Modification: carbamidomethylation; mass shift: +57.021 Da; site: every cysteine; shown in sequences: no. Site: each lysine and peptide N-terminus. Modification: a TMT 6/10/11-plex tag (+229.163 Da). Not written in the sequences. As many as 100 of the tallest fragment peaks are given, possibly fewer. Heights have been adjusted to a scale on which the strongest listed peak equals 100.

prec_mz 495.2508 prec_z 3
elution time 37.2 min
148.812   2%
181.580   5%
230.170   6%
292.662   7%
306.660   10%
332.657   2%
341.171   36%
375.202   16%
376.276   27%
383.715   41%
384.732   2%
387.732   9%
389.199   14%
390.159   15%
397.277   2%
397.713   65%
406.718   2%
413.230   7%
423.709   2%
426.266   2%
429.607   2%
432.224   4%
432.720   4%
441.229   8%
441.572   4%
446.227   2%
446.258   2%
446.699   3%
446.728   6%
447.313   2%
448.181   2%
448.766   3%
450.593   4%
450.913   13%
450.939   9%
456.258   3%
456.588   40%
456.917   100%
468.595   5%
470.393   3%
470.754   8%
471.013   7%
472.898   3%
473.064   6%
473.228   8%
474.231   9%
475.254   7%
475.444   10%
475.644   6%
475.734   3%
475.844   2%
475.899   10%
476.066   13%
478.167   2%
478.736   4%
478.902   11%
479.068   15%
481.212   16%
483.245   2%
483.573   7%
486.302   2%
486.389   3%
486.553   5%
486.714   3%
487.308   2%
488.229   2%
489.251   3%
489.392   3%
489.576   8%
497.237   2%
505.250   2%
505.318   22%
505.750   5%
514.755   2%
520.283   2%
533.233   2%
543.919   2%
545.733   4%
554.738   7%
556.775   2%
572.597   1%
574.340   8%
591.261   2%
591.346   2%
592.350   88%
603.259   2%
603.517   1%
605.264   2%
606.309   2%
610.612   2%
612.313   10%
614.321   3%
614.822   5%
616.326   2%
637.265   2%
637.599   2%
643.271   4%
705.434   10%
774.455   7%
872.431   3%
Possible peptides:
1. MNHS[+79.9663]ISEK	0.99
Share of listed intensity explained: 44%; Cleavages seen: 6 of 7; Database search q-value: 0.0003; Organism: Plasmodium falciparum
What each peak is: 230.170 whole tag, 306.660 b3 2+, 341.171 b4-H3PO4 2+, 376.276 y1, 387.732 y5-H3PO4 2+, 390.159 b4 2+, 397.713 b5-H3PO4 2+, 441.229 b6-H3PO4 2+, 446.699 b5 2+, 456.258 y6-H3PO4 2+, 475.254 b2, 481.212 b6-H2O 2+, 487.308 y2-H2O, 489.251 precursor-H2O 3+, 489.576 precursor-NH3 3+, 505.250 y6 2+, 505.318 y2, 505.750 b7-H3PO4 2+, 545.733 b7-H2O 2+, 554.738 b7 2+, 574.340 y3-H2O, 592.350 y3, 612.313 b3, 705.434 y4, 774.455 y5-H3PO4, 872.431 y5

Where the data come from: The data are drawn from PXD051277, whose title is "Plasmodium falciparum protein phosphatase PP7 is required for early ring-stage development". This sample is of Plasmodium falciparum 3D7 origin. Experimental condition: strain: 3D7 DiCre PP7-HA:loxP; material: schizonts (saponin-lysed parasite pellet); medium: RPMI 1640 with Albumax II in human erythrocytes; extract: SMOAC phosphopeptide enrichment, basic reversed-phase fractionation; tmt channels: vehicle (DMSO) vs rapamycin-induced PP7 disruption, 5 each; fraction: fraction 4. Cleaved with trypsin. Acquired on Orbitrap Eclipse with CID.